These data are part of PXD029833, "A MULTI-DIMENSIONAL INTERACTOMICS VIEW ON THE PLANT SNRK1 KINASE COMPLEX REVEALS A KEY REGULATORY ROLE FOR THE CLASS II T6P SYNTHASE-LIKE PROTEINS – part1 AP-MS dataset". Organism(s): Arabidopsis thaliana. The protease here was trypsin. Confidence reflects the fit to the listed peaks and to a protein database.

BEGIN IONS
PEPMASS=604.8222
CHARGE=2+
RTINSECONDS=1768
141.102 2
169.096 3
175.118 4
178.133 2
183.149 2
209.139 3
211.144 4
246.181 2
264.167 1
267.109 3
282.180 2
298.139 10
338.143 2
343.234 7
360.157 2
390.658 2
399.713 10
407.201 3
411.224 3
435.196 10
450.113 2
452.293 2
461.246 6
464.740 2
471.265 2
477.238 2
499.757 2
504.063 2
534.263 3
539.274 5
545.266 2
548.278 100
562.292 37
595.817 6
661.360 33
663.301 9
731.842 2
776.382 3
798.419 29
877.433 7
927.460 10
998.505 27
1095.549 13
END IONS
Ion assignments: 175.118 is y1, 461.246 is y4, 562.292 is y5, 661.360 is y6, 798.419 is y7, 399.713 is y7++, 927.460 is y8, 998.505 is y9, 499.757 is y9++, 1095.549 is y10, 211.144 is b2, 282.180 is b3, 411.224 is b4, 548.278 is b5, 545.266 is y5-NH3, 539.274 is y10-H2O++, 264.167 is b3-H2O, 183.149 is a2, 595.817 is parent-H2O++, 141.102 is internal PA-CO, 169.096 is internal PA, 267.109 is internal EH, 298.139 is internal PAE, 338.143 is internal AEH, 435.196 is internal PAEH, 534.263 is internal PAEHV
Match: IPAEHVTATNR
Probability correct: 0.99
Modifications: none
Calculated mass: 1207.6309 Da
Precursor error: -0.9 ppm
Share of listed intensity explained: 86%
Bond coverage: 8 of 10
Neutral mass: 1207.630 Da
Order not fixed by the main ion series: A8-N10